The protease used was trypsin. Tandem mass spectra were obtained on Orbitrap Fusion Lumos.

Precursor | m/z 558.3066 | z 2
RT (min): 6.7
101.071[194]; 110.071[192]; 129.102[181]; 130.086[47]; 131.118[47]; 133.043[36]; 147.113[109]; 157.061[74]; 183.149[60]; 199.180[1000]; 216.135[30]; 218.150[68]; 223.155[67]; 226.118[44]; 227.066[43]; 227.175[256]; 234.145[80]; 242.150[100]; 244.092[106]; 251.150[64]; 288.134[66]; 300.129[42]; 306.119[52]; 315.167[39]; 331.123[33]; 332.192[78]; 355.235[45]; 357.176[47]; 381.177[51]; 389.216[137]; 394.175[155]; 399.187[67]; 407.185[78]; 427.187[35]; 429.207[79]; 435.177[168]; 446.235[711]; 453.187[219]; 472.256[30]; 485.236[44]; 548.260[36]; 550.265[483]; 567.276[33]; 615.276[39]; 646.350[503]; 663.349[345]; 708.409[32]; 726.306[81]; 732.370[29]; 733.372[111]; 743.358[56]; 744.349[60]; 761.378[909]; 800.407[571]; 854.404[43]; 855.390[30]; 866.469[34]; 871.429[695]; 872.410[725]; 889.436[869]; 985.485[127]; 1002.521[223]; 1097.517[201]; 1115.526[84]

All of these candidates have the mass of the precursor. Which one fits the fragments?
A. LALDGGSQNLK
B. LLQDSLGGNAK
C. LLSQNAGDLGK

Final answer: B, LLQDSLGGNAK. The b and y ion matches total 3 for A, 11 for B and 4 for C.

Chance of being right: 99%
Annotation:
ion	m/z
imm. Q	101.071
y1-18	129.102
y1-17	130.086
y1	147.113
a2	199.180
y2	218.150
b2	227.175
internal-LQ	242.150
internal-QD	244.092
internal-GGNA	300.129
y3-17	315.167
internal-QDS	331.123
y3	332.192
b3	355.235
internal-LQD	357.176
y4	389.216
y5-17	429.207
y5	446.235
y7	646.350
y8-17	744.349
y8	761.378
y9-18	871.429
y9-17	872.410
y9	889.436
y10-17	985.485
y10	1002.521